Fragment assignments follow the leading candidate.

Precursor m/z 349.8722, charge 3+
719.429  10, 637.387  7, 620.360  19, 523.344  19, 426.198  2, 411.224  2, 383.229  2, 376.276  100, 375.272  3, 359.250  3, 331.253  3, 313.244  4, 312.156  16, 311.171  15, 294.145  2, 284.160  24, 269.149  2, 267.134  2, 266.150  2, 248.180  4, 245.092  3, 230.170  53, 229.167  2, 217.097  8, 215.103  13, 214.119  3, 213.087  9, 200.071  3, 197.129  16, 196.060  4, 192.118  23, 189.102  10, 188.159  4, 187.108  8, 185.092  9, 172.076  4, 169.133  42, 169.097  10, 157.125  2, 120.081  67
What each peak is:
m/z 376.276: y1
m/z 120.081: immonium F
m/z 230.170: whole tag
m/z 169.133: int. PV-CO
m/z 284.160: a3
m/z 523.344: y2
m/z 620.360: y3-NH3
m/z 312.156: b3
m/z 197.129: int. PV
m/z 311.171: int. PVN
m/z 215.103: b2
m/z 719.429: y4-NH3
m/z 213.087: int. DP
m/z 185.092: int. DP-CO
m/z 187.108: a2
m/z 637.387: y3
m/z 359.250: y1-NH3
m/z 214.119: int. VN
m/z 426.198: int. DPVN
m/z 411.224: b4
m/z 383.229: a4
m/z 294.145: b3-H2O
Peptide: VDPVNFK[TMT6plex], very strong
Matched intensity: 82% | Backbone bonds with an ion: 5 of 6 | Observed mass: 1046.595 Da | Order not fixed by the main ion series: V1-D2

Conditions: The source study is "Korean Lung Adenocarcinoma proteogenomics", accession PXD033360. The specimen is from Homo sapiens. Conditions of this sample: material: lung tissue; clinical group: never-smoker lung adenocarcinoma without EGFR or ALK alteration; extract: tryptic peptides, high-pH reversed-phase fraction, global proteome; fraction: 7. The proteins had been digested by trypsin. The fragmentation method was HCD, and the measurements were made on Q Exactive.